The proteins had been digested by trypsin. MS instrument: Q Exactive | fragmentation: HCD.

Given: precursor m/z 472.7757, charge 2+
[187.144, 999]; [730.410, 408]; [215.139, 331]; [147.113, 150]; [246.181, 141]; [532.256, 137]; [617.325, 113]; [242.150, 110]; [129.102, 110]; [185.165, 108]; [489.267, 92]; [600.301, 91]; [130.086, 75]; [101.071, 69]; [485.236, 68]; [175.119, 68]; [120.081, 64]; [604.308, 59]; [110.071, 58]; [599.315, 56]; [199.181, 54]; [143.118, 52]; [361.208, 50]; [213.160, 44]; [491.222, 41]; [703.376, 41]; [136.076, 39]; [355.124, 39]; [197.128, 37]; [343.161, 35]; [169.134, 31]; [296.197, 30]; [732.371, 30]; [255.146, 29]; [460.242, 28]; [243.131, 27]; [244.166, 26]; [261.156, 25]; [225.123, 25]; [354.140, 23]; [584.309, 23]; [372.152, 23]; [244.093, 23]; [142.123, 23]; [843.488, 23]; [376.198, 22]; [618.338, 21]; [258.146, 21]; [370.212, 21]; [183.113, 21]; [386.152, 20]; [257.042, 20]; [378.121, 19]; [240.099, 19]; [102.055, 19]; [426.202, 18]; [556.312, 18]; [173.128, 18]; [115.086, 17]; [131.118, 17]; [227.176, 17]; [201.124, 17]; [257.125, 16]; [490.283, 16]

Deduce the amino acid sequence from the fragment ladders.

Precursor m/z 472.7757, charge 2+, neutral mass 943.537 Da.

y ladder (C-terminus first), start = water + proton (19.018):
y1 147.113: +128.095 = K
y2 246.181: +99.068 = V
y3 361.208: +115.027 = D
y4 489.267: +128.059 = Q
y5 617.325: +128.058 = Q
y6 730.410: +113.085 = L/I
y7 843.488: +113.078 = L/I
Subtract the last y ion from the whole peptide (MH+): 101.06 = T

The matching peptide is TLLQQDVK; 943.534 Da is its calculated mass. Caveat: nothing in these steps tells L from I.

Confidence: very high
Annotated peaks: 101.071 immonium Q, 129.102 y(1)-18, 130.086 y(1)-17, 147.113 y(1), 187.144 a(2), 197.128 b(2)-18, 199.181 int LL-28, 215.139 b(2), 227.176 int LL, 242.150 int LQ, 244.093 int QD, 246.181 y(2), 257.125 int QQ, 343.161 int QDV, 361.208 y(3), 370.212 int LQQ, 372.152 int QQD, 485.236 int LQQD, 489.267 y(4), 599.315 y(5)-18, 600.301 y(5)-17, 617.325 y(5), 730.410 y(6), 843.488 y(7)